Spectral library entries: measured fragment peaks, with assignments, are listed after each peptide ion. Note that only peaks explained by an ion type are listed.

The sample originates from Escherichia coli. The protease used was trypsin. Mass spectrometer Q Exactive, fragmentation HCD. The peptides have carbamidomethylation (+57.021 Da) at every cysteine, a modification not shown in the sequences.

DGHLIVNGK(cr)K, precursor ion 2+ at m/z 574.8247
110.072	818	H immonium
129.102	484	y1-H2O
130.086	171	y1-NH3
147.113	240	y1
195.088	75	int(GH)
223.156	95	int(HL-CO)
251.151	141	int(HL)
254.150	66	int(GK(cr))
282.120	75	a3
292.104	199	b3-H2O
310.115	999	b3
325.224	47	y2-H2O
343.234	369	y2
368.194	93	int(NGK(cr))
395.203	112	a4
400.256	179	y3
423.199	458	b4
488.800	173	y8++
497.271	67	y4-NH3
508.290	79	a5
514.298	213	y4
536.282	229	b5
565.819	60	parent-H2O++
596.341	73	y5-NH3
613.367	324	y5
635.352	95	b6
726.451	486	y6
806.411	57	b8
Match probability: 99%

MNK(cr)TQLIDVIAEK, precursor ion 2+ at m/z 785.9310
101.071	245	Q immonium
102.055	183	E immonium
104.053	534	M immonium
129.103	999	y1-H2O
130.087	283	y1-NH3
147.113	491	y1
246.091	214	b2
258.145	235	y2-H2O
276.156	240	y2
343.200	119	int(TQL)
347.193	640	y3
425.184	249	b3-NH3
441.271	128	int(LIDV)
442.212	783	b3
460.277	447	y4
525.248	114	b4-H2O
526.237	139	b4-NH3
543.259	119	b4
559.347	280	y5
674.373	460	y6
900.544	383	y8
1011.582	241	y9-NH3
1028.603	359	y9
1129.646	638	y10
1325.771	153	y11
Match probability: 99%

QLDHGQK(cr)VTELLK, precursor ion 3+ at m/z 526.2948
101.071	154	a1
102.055	79	E immonium
110.072	212	H immonium
129.102	452	y1-H2O
130.086	436	y1-NH3
147.113	592	y1
201.123	58	int(VT)
203.102	103	int(TE-CO)
214.155	203	a2
231.098	350	int(TE)
238.617	75	b4-H2O++
242.186	66	y2-H2O
253.093	109	int(DH)
260.197	420	y2
312.155	83	int(VTE-H2O)
330.166	96	int(VTE)
331.157	82	b6-H2O++
339.166	92	b3-H2O
344.182	430	int(TEL)
373.281	250	y3
429.216	279	b7-H2O++
429.712	179	b7-NH3++
443.250	73	int(VTEL)
457.263	78	int(TELL)
477.208	134	b4-NH3
478.750	109	b8-H2O++
502.325	139	y4
529.278	66	b9-H2O++
529.772	69	b9-NH3++
533.246	81	b5-H2O
534.232	162	b5-NH3
551.260	173	b5
593.798	165	b10-H2O++
603.372	840	y5
610.853	81	y10++
661.302	165	b6-H2O
662.289	564	b6-NH3
679.317	999	b6
702.441	448	y6
857.426	89	b7-H2O
858.410	238	b7-NH3
898.563	136	y7
Match probability: 99%

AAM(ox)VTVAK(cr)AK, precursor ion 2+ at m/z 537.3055
104.053	215	M immonium
115.087	242	a2
129.102	372	y1-H2O
130.086	214	y1-NH3
143.082	259	b2
147.113	354	y1
201.123	124	y2-NH3
218.150	242	y2
226.118	149	b3-CH4SO
290.117	515	b3
339.202	89	int(AK(cr)A)
367.235	124	int(VAK(cr))
414.271	402	y3
468.281	98	y4-NH3
485.309	495	y4
505.306	171	parent-CH4SO++
584.377	358	y5
685.425	999	y6
784.492	651	y7
Match probability: 99%